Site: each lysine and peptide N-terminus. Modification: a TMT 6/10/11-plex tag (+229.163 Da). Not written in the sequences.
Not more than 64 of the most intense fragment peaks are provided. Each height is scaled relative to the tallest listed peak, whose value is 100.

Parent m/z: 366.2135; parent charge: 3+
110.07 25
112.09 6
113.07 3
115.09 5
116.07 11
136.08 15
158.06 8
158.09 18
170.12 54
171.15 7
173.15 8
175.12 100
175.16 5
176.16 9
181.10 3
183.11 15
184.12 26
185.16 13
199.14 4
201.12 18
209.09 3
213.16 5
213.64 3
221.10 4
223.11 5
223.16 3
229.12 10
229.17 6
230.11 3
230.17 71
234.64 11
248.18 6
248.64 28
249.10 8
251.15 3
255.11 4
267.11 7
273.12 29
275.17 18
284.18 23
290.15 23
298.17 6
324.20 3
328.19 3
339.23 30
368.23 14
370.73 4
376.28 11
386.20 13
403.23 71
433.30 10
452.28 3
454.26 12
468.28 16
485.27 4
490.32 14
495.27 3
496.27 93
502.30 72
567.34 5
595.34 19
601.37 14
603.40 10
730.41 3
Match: HEVVLDR 99%
PTMs: only the fixed ones; Chemical formula: C45[13C]4H82N13[15N]O14; Error: -4.8 ppm; Measured neutral mass: 1095.619 Da
What each peak is: 175.12 -> y1; 496.27 -> b2; 502.30 -> y4; 230.17 -> tag ion; 403.23 -> y3; 339.23 -> a1; 273.12 -> y2-NH3; 248.64 -> b2++; 184.12 -> b1++; 110.07 -> immonium H; 290.15 -> y2; 595.34 -> b3; 158.09 -> y1-NH3; 201.12 -> y5+++; 468.28 -> a2; 601.37 -> y5; 386.20 -> y3-NH3; 185.16 -> internal-VL-CO; 229.12 -> internal-EV; 171.15 -> internal-VV-CO; 298.17 -> b3++; 112.09 -> immonium R-NH3; 567.34 -> a3; 213.16 -> internal-VL; 485.27 -> y4-NH3; 199.14 -> internal-VV; 730.41 -> y6; 328.19 -> internal-EVV

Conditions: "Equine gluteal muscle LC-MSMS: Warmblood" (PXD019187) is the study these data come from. Sample: Equus caballus. The study asks which molecular changes drive myofibrillar myopathy (MFM) in Warmblood horses. Gluteus medius biopsies from 5 MFM and 4 control Warmblood horses were profiled by TMT10 quantitative proteomics alongside a separate mRNA-seq dataset. Sample conditions: strain: Warmblood; material: gluteus medius muscle; mixed groups: myofibrillar myopathy and control horses in one TMT10 set; extract: RIPA buffer protein extract, tryptic peptides. Protease used: trypsin. Spectra were acquired on Q Exactive HF.